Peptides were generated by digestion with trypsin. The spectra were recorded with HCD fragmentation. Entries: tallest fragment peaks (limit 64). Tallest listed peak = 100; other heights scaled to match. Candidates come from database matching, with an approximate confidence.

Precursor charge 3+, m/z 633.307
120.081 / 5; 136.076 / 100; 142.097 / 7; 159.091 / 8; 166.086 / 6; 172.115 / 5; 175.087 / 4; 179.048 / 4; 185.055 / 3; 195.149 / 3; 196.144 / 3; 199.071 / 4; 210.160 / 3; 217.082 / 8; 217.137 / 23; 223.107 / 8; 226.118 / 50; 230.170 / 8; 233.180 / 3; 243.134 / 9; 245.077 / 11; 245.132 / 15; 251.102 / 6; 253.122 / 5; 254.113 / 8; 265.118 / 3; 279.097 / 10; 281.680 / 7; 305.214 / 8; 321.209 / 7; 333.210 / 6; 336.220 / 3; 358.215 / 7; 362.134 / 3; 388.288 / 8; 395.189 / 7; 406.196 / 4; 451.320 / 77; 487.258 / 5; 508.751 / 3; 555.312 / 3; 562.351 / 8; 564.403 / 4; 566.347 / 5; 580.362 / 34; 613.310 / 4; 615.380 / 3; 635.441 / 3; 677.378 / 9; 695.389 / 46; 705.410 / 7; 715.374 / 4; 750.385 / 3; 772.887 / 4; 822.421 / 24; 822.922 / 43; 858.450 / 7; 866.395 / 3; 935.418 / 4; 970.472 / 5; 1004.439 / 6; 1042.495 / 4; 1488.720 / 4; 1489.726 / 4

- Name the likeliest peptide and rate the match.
    MLLEYTDSSYDEK[TMTpro], probability 0.99

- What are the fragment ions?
  - 451.320: y1
- 580.362: y2
- 695.389: y3
- 858.450: y4
- 245.132: b2
- 358.215: b3
- 487.258: b4
- 866.395: b7
- 562.351: y2-H2O
- 281.680: y2-H2O^2+
- 677.378: y3-H2O
- 935.418: b8-H2O
- 217.137: a2
- 199.071: internal TD-H2O
- 217.082: internal TD
- 223.107: internal SY-CO
- 243.134: internal LE
- 245.077: internal DE
- 251.102: internal SY
- 265.118: internal YT
- 279.097: internal YD
- 406.196: internal LEY
- 136.076: imm. Y
- 305.214: whole tag

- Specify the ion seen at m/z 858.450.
  m/z 858.450 is labelled y4, which refers to the last 4 residues (YDEK), charge 1+.